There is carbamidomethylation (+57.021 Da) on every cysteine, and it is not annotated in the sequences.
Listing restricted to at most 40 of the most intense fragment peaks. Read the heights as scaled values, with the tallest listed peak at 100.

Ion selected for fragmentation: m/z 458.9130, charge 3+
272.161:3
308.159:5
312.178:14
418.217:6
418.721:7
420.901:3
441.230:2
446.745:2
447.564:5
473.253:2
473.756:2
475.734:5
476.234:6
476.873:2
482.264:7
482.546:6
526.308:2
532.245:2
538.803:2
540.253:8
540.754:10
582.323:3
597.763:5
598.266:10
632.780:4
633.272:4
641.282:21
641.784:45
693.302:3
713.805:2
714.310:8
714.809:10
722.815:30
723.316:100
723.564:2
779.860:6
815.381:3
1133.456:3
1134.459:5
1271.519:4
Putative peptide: NPSIATQHTLHR, probable
Modified residues: none
Theoretical neutral mass: 1373.7164 Da
Error: +0.6 ppm
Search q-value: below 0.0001
Protein: Molybdopterin oxidoreductase, iron-sulfur binding subunit (MXAN_6079, Q1CZF9)
Protein positions: 779-790
Precursor neutral mass: 1373.717 Da
Residues whose order the peaks leave open: T6-H8, H11-R12
Assignments:
  312.178 y2
  526.308 y4
  446.745 y7++
  482.264 y8++
  538.803 y9++
  582.323 y10++
  420.901 y11+++
  475.734 b9++
  473.253 y8-H2O++
  473.756 y8-NH3++

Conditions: The specimen is from Myxococcus xanthus DK 1622. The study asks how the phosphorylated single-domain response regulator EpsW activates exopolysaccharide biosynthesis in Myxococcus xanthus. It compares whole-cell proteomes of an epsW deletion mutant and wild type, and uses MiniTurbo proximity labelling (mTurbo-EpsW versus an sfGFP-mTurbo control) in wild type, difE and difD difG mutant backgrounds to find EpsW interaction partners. Digested with trypsin. Precursors were fragmented using HCD; instrument: Orbitrap Exploris 480.